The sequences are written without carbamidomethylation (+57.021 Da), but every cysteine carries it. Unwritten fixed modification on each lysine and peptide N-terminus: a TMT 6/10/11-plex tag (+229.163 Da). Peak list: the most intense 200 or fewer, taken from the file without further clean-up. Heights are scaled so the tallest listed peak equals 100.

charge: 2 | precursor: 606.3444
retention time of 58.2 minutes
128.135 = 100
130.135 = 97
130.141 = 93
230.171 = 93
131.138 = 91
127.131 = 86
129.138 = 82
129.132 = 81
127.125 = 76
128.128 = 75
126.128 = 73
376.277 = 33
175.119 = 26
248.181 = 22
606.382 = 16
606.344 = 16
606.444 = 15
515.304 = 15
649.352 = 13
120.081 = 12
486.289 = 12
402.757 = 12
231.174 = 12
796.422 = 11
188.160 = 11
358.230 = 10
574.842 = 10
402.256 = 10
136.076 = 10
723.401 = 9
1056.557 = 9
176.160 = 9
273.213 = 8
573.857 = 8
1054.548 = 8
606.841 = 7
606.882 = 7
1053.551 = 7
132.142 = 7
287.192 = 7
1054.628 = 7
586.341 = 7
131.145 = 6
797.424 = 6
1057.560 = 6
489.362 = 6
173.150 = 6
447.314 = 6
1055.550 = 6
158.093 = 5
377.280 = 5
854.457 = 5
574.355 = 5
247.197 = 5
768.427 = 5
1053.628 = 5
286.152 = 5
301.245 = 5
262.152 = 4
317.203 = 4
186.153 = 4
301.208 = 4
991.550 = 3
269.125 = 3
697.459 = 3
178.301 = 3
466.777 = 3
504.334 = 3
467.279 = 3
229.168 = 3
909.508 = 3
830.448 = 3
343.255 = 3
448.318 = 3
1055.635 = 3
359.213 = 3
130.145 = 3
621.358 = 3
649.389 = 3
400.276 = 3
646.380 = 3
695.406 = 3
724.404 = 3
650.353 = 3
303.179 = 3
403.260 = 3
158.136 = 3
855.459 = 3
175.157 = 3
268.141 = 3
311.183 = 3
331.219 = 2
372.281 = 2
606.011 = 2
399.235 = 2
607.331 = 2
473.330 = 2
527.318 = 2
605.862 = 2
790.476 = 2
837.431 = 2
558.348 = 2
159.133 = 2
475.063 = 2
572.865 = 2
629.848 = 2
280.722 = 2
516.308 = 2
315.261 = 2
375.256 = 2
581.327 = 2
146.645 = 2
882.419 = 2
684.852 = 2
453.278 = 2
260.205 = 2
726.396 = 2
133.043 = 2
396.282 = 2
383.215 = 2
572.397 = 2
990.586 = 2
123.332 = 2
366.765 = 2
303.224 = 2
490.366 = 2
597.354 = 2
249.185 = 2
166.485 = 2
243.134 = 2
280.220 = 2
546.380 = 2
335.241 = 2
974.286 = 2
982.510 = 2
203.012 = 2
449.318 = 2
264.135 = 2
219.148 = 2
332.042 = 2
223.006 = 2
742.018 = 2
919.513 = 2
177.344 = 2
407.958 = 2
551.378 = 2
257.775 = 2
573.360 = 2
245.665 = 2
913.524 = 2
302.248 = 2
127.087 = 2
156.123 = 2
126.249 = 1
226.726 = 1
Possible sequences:
1. QQYFIQR 0.98
Modified residues: only the fixed ones | Formula: C53[13C]4H87N14[15N]O14 | Monoisotopic mass: 1210.6661 Da | Error: +6.7 ppm | Species: Mus musculus | Observed mass: 1210.674 Da | Order taken from the database: none
Peaks accounted for: 120.081 [imm. F]; 126.128 [reporter]; 127.125 [reporter]; 127.131 [reporter]; 128.128 [reporter]; 128.135 [reporter]; 129.132 [reporter]; 129.138 [reporter]; 130.135 [reporter]; 130.141 [reporter]; 130.145 [reporter]; 131.138 [reporter]; 131.145 [reporter]; 132.142 [reporter iso1]; 136.076 [imm. Y]; 158.093 [y1-NH3+]; 175.119 [y1+]; 230.171 [tag ion]; 231.174 [tag ion iso1]; 286.152 [y2-NH3+]; 303.179 [y2+]; 358.230 [b1+]; 399.235 [y3-NH3+]; 486.289 [b2+]; 606.344 [p++]; 606.841 [p++ iso1]; 621.358 [a3+]; 649.352 [b3+]; 650.353 [b3+ iso1]; 726.396 [y5+]; 768.427 [a4+]; 796.422 [b4+]; 797.424 [b4+ iso1]; 837.431 [y6-NH3+]; 854.457 [y6+]; 855.459 [y6+ iso1]; 909.508 [b5+]

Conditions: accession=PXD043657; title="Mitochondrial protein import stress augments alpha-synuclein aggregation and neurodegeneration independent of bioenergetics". In terms of species, the sample is from Mus musculus. Sample conditions: material: spinal cord, Triton X-100 insoluble fraction; extract: 0.5% Triton X-100 insoluble fraction. The protease here was trypsin. The experiment used Orbitrap Fusion Lumos as its mass spectrometer.